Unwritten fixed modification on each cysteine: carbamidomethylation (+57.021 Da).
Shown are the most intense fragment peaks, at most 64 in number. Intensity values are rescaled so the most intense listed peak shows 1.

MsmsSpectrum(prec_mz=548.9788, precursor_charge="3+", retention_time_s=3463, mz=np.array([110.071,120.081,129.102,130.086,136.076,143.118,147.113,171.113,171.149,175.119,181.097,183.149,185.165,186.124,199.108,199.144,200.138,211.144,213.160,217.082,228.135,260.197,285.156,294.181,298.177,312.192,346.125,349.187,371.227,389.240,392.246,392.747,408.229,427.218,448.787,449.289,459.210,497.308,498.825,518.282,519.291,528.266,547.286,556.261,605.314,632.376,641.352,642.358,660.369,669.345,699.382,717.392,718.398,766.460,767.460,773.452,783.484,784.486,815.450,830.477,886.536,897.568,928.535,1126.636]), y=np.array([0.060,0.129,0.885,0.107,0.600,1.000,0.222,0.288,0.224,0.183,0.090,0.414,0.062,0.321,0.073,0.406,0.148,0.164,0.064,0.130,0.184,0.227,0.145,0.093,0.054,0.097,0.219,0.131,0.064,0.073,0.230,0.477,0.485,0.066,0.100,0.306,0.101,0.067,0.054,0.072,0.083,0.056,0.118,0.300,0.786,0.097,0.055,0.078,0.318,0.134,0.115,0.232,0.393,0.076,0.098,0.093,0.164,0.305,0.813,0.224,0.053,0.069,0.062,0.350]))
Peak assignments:
147.11 → y1 +K
260.20 → y2 +I
389.24 → y3 +E
518.28 → y4 +E
605.31 → y5 +S
718.40 → y6 +I
815.45 → y7 +P
408.23 → y7(2+)
928.54 → y8 +L
1126.64 → y10 +PT
171.11 → b2 +GL
519.29 → b5 +YGK
717.39 → b7 +PT
830.48 → b8 +L
129.10 → y1-H2O
130.09 → y1-NH3
371.23 → y3-H2O
699.38 → b7-H2O
143.12 → a2
181.10 → internal PT-H2O
183.15 → internal LP-CO
186.12 → internal GK
199.11 → internal PT
211.14 → internal LP
217.08 → internal SE
294.18 → internal PTL-H2O
298.18 → internal PIS
312.19 → internal PTL
346.13 → internal SEE
349.19 → internal YGK
427.22 → internal PISE
459.21 → internal ISEE
556.26 → internal PISEE
669.35 → internal PISEEI
136.08 → Y immonium
Candidate: GLYGKPTLPISEEIK
Probability correct: 99%
Next best: n/a
Elemental formula: C76H125N17O23
Monoisotopic mass: 1643.9134 Da
Precursor error: +0.7 ppm
Matched intensity: 68%

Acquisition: The protein sample was treated with trypsin for digestion. Instrument: Orbitrap Exploris 480, HCD.